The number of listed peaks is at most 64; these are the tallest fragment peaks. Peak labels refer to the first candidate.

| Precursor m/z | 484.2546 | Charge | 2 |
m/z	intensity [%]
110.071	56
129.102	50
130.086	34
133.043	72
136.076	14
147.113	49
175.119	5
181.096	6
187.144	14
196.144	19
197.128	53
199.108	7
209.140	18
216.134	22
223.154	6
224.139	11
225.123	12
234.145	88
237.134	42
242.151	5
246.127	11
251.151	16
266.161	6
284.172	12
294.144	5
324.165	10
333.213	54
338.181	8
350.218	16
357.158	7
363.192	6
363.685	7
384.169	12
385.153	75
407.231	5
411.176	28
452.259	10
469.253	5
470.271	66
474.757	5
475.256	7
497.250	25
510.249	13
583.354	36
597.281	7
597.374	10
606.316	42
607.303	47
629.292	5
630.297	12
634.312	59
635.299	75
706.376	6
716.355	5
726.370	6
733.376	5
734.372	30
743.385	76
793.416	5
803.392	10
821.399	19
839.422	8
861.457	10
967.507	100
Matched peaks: 147.113 = y1 +K, 234.145 = y2 +S, 333.213 = y3 +V, 470.271 = y4 +H, 583.354 = y5 +L, 743.385 = y6 +C(+57.02), 225.123 = b2 +(-17.03)-QL, 385.153 = b3 +C(+57.02), 635.299 = b5 +LH, 821.399 = b7 +VS, 129.102 = y1-H2O, 130.086 = y1-NH3, 216.134 = y2-H2O, 452.259 = y4-H2O, 363.192 = y6-H2O(2+), 363.685 = y6-NH3(2+), 716.355 = b6-H2O, 803.392 = b7-H2O, 197.128 = a2, 357.158 = a3, 607.303 = a5, 967.507 = precursor, 209.140 = int. HV-CO, 223.154 = int. LH-CO, 237.134 = int. HV, 251.151 = int. LH, 324.165 = int. HVS, 350.218 = int. LHV, 510.249 = int. C(+57.02)LHV, 110.071 = immonium H, 133.043 = immonium C(cam)
Call: (-17.03)-QLC(+57.02)LHVSK, secure
Formula: C42H70N12O12S | Monoisotopic mass: 966.4957 Da | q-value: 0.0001 | Measured neutral mass: 966.495 Da | Residues the ladder does not order: Q1-L2

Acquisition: The enzyme used for digestion was trypsin. Instrument | Orbitrap Fusion Lumos.